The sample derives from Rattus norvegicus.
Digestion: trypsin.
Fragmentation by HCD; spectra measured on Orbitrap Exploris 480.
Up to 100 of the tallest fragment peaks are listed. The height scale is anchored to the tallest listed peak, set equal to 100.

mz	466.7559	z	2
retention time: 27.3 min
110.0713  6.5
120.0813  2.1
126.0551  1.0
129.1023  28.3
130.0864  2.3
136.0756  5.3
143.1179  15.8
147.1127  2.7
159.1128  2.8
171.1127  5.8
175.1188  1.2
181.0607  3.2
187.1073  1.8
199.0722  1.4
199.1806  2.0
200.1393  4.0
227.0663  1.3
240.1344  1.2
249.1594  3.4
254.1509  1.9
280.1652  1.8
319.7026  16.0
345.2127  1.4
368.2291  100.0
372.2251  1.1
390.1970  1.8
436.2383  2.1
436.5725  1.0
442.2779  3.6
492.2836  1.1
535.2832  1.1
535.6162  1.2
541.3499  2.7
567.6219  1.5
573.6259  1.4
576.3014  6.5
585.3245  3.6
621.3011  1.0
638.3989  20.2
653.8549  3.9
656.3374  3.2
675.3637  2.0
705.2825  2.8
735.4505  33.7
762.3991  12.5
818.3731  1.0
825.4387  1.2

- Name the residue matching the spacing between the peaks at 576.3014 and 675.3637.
  Observed difference: 99.0623. Matching residue: valine (V). Residue mass: 99.0684.

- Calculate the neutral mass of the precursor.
  931.497 Da, from (m/z − 1.00728) × 2.

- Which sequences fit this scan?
  AVSVSVQDK - 99%

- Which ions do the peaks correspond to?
  147.1127 y1 +K, 390.1970 y3 +QD, 576.3014 y5 +SV, 675.3637 y6 +V, 762.3991 y7 +S, 171.1127 b2 +AV, 129.1023 y1-H2O, 130.0864 y1-NH3, 240.1344 b3-H2O, 143.1179 a2

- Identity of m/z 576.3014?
  Ion y5 is the peak at m/z 576.3014: the last 5 residues (SVQDK), charge 1+.